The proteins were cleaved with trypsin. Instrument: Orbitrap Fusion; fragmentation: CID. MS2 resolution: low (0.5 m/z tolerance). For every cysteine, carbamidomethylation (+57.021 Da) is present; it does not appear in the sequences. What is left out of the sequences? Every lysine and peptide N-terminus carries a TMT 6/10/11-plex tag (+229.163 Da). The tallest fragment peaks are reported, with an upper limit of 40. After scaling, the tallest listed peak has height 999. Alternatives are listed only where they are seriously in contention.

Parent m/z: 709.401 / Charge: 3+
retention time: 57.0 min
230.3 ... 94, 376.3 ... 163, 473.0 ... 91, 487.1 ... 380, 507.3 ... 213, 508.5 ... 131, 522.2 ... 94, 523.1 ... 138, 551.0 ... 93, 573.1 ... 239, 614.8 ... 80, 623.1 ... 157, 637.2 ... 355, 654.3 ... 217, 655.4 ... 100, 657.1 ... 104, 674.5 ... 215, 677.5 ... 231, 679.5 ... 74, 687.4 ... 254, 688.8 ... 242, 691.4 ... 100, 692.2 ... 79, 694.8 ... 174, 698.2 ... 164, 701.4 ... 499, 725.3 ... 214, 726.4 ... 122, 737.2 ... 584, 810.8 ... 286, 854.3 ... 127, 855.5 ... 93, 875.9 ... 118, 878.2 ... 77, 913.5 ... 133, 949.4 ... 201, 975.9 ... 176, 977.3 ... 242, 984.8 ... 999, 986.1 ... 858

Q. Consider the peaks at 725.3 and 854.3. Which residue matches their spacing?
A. Gap 129.0: glutamate (E), residue mass 129.0.

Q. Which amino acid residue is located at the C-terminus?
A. Lysine, K.

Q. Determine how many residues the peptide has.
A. Peptide length = 13 residues.

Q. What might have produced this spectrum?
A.
* AANKEATQEAFMK	0.99

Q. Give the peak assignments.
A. 376.3 y1, 487.1 b5^2, 507.3 y2, 522.2 b6^2, 573.1 b7^2, 637.2 b8^2, 654.3 y3, 655.4 y3+i, 701.4 b9^2, 725.3 y4, 726.4 y4+i, 737.2 b10^2, 810.8 b11^2, 854.3 y5, 875.9 b12^2, 878.2 y11^2, 913.5 y12^2